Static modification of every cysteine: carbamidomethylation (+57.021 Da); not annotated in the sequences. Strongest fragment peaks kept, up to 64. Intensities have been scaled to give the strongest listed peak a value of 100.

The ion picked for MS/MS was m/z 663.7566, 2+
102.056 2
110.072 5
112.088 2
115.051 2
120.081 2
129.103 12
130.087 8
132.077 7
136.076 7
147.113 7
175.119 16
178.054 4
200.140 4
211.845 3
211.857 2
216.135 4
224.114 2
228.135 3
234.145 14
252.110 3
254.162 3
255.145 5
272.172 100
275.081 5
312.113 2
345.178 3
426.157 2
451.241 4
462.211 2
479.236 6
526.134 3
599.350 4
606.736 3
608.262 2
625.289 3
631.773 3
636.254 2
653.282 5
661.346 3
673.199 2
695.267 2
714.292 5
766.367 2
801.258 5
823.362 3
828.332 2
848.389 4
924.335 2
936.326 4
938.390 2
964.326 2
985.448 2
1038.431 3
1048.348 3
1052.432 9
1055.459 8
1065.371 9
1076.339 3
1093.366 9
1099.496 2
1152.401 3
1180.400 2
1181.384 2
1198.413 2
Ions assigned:
* 147.113 = y1 +K
* 234.145 = y2 +S
* 938.390 = y7
* 1052.432 = y8 +N
* 606.736 = y9++ +C
* 275.081 = b2 +NC
* 526.134 = b4 +ND(+21.98)
* 673.199 = b5 +F
* 801.258 = b6 +Q
* 964.326 = b7 +Y
* 1093.366 = b8 +E
* 1180.400 = b9 +S
* 129.103 = y1-H2O
* 130.087 = y1-NH3
* 216.135 = y2-H2O
* 345.178 = y3-H2O
* 1076.339 = b8-NH3
* 936.326 = a7
* 1065.371 = a8
* 1152.401 = a9
* 102.056 = immonium E
* 120.081 = immonium F
* 136.076 = immonium Y
Suggested sequence: NCNDFQYESK plus a sodium ion in place of a proton (+21.982 Da), site not determined [highly likely, 90%]
From protein: 14-3-3 protein eta (YWHAH, Q04917)
Residues: 111-120

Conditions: The sample material stems from Homo sapiens. The study investigates how HDAC4 forms a complex with HDAC1/HDAC2 to deacetylate H2BK120 and support homologous recombination DNA repair, and how HDAC4 degradation contributes to senescence. For interactor discovery, GFP-tagged HDAC4 was pulled down from leiomyosarcoma cell lysates with GFP-Trap beads (V5-Trap beads as control) and the co-purified proteins were identified by LC-MS/MS. Recorded for this sample: strain: SK-LMS-1; material: cell lysate; genotype: HDAC4-GFP expression; treatment: HDAC4-GFP pull-down (GFP-Trap beads); extract: immunoprecipitate, in-gel trypsin digest; method: nano LC-MS/MS, Top20 data-dependent acquisition. Digestion was done with trypsin. Dissociation method: HCD.